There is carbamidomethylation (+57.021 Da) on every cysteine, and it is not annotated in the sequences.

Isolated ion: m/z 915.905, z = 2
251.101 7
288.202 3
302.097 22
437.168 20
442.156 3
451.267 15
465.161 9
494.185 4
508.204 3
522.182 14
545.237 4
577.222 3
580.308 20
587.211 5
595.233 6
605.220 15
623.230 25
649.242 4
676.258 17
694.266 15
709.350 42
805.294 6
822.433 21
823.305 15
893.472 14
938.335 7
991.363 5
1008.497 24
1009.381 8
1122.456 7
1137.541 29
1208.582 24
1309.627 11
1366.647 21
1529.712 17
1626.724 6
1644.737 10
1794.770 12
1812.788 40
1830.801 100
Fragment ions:
y2: 288.202
y3: 451.267
y4: 580.308
y5: 709.350
y6: 822.433
y7: 893.472
y8: 1008.497
y9: 1137.541
y10: 1208.582
y11: 1309.627
y12: 1366.647
y13: 1529.712
y14: 1644.737
b3: 302.097
b4: 465.161
b5: 522.182
b6: 623.230
b7: 694.266
b8: 823.305
b9: 938.335
b10: 1009.381
b11: 1122.456
y14-H2O: 1626.724
b6-H2O: 605.220
b7-H2O: 676.258
b8-H2O: 805.294
b10-H2O: 991.363
a4: 437.168
a5: 494.185
a6: 595.233
precursor: 1830.801
Best hit: GEDYGTAEDAIEEYLR [99%]
Chemical formula: C78H115N19O32 | Calculated mass: 1829.7956 Da | Bonds covered: 13 of 15 | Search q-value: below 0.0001 | From protein: Glucokinase (glk, B8GXA8) | Position in protein: 42-57 | Observed mass: 1829.795 Da

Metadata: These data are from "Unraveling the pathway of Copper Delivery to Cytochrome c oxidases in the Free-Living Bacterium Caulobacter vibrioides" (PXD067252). Source organism: Caulobacter vibrioides NA1000. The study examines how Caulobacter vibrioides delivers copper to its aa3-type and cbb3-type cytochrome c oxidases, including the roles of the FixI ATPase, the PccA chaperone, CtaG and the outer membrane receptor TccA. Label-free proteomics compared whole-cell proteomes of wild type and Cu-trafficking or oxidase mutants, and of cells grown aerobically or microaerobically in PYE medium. Sample details: strain: NA1000; material: whole cells. The proteins were cleaved with trypsin. Spectra were acquired on timsTOF Pro.